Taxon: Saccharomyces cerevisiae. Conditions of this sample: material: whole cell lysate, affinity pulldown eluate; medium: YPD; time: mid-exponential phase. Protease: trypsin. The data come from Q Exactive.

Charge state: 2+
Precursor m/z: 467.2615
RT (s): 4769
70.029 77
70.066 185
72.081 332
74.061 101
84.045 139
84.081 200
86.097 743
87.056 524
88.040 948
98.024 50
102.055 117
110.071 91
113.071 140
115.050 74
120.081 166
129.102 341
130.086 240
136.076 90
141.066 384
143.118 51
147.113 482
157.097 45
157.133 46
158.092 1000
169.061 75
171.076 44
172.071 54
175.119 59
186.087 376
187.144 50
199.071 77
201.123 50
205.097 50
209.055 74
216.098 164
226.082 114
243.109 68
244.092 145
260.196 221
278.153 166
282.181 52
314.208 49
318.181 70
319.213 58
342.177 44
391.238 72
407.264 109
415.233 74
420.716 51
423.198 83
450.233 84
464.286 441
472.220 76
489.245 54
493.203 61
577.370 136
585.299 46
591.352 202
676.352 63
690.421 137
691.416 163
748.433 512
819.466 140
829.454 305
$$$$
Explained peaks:
147.113 → y1+
260.196 → y2+
407.264 → y3+
464.286 → y4+
577.370 → y5+
691.416 → y6+
748.433 → y7+
819.466 → y8+
186.087 → b2+
243.109 → b3+
129.102 → y1-H2O+
130.086 → y1-NH3+
169.061 → b2-NH3+
226.082 → b3-NH3+
87.056 → a1+
158.092 → a2+
172.071 → GN internal
205.097 → GF internal
318.181 → IGF internal
342.177 → GNIG internal
84.081 → Imm-K-NH3
86.097 → Imm-L/I
120.081 → Imm-F
ID: NAGNIGFLK
Confidence: firm, 99%
Modified residues: none
Elemental formula: C42H68N12O12
Share of listed intensity explained: 55%
Protein match: Vacuolar import and degradation protein 27 (VID27, P40157)
Location: 641-649